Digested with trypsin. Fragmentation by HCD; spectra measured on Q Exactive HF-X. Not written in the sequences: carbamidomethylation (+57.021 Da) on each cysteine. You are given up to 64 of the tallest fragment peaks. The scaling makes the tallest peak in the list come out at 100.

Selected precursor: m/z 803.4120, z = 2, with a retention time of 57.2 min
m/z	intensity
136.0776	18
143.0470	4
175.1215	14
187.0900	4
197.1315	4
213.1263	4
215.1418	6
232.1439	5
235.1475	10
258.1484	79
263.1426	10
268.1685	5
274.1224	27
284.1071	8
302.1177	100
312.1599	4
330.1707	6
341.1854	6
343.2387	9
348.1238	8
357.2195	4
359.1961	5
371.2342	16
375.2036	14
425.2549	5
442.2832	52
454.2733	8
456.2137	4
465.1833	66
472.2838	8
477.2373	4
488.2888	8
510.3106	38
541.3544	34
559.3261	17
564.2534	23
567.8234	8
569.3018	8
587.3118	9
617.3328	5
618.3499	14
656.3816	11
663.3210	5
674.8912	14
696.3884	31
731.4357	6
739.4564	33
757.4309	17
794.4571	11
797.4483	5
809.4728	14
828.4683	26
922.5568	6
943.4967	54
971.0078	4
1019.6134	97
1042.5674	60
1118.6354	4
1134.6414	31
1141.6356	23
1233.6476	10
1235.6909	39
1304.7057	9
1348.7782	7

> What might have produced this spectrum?
DWYVVDATDVPLGR
Estimated confidence: 0.99
Other possibilities: n/a

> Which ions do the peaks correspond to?
136.0776: immonium Y
175.1215: y_1
197.1315: internal VP
232.1439: y_2
235.1475: internal YV-CO
263.1426: internal YV
268.1685: internal PLG
274.1224: a_2
284.1071: b_2-H2O
302.1177: b_2
312.1599: internal DVP
425.2549: y_4-NH3
442.2832: y_4
465.1833: b_3
477.2373: internal YVVD
541.3544: y_5
564.2534: b_4
656.3816: y_6
663.3210: b_5
757.4309: y_7
828.4683: y_8
943.4967: y_9
1042.5674: y_10
1141.6356: y_11
1304.7057: y_12
Looks chimeric with: SGLLTDPLLHAIAER (2+, m/z 803.46): b_3 258.1484, b_4 371.2342, y_3 375.2036, b_5 472.2838, y_4 488.2888, y_5 559.3261, b_6 587.3118, y_6 696.3884, b_8 797.4483, y_7 809.4728, y_8 922.5568, y_9 1019.6134, b_11 1118.6354, y_10 1134.6414, y_11 1235.6909, y_12 1348.7782